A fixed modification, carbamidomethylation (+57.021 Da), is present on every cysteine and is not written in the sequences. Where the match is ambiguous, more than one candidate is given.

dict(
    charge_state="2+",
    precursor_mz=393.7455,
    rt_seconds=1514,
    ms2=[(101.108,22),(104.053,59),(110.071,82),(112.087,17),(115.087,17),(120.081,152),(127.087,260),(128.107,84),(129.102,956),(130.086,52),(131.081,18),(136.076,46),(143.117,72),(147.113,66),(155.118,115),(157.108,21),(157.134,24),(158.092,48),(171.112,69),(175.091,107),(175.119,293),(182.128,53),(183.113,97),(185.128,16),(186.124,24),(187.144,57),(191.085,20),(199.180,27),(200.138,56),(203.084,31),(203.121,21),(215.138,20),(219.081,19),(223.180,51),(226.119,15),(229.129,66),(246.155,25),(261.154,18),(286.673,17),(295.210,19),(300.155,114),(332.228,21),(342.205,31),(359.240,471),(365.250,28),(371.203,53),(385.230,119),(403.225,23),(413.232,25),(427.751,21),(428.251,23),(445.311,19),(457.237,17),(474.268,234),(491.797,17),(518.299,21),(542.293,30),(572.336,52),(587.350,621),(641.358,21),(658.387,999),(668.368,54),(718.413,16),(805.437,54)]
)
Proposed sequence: KALDLAR
Match probability: 99%
Elemental formula: C34H63N11O10 | Theoretical neutral mass: 785.4759 Da | Mass error: +0.6 ppm | Share of listed intensity explained: 53% | Cleavages seen: 6 of 6 | Measured neutral mass: 785.476 Da | Order taken from the database: none
Explained peaks: 101.108: a1; 112.087: imm. R-NH3; 157.108: y1-H2O; 157.134: internal AL-CO; 158.092: y1-NH3; 175.119: y1; 182.128: b2-H2O; 183.113: b2-NH3; 185.128: internal AL; 200.138: b2; 229.129: y2-NH3; 246.155: y2; 295.210: b3-H2O; 300.155: internal ALD; 359.240: y3; 385.230: precursor-NH3²⁺; 428.251: b4; 457.237: y4-NH3; 474.268: y4; 587.350: y5; 641.358: y6-NH3; 658.387: y6
Likely co-fragmented peptide: AMVASGSELGKK (3+, m/z 393.21): 147.113: y1; 203.084: b2; 332.228: y3; 445.311: y4; 718.413: y7; 805.437: y8

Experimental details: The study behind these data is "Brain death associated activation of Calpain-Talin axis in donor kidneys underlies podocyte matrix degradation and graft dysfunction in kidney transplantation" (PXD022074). organism=Homo sapiens. Sample details: run type: fraction series; material: kidney cortex biopsy, pooled; fraction: gel slice 18. The digestion used trypsin. Data were collected on Q Exactive HF.